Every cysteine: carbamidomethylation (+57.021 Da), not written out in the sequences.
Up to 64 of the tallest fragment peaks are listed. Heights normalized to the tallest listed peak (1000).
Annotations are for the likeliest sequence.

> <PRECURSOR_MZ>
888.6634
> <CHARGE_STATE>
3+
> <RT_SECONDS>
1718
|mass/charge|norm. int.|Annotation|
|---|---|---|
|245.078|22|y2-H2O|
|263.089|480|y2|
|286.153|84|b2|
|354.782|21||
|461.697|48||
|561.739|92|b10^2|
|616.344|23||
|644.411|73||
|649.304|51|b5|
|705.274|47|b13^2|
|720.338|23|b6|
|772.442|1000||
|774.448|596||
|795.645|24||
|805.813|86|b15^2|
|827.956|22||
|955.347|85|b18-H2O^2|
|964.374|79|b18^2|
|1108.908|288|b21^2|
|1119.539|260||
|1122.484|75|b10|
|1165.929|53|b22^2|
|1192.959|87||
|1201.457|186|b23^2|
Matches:
#1 ERPEHAESADGDDSNDSDSSDNADE [strong]
Modified residues: none; Molecular formula: C99H146N32O55; Mass error: +2.7 ppm; Matched intensity: 43%; Measured neutral mass: 2662.968 Da

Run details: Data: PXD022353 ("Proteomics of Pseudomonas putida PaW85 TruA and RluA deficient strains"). The sample was obtained from Pseudomonas putida KT2440. Recorded for this sample: strain: PaW85 (KT2440 isogenic); material: whole cells; genotype: rluA deletion; medium: M9 glucose + casamino acids; time: mid-log phase. The peptides result from digestion with trypsin. The instrument in this experiment was LTQ Orbitrap XL.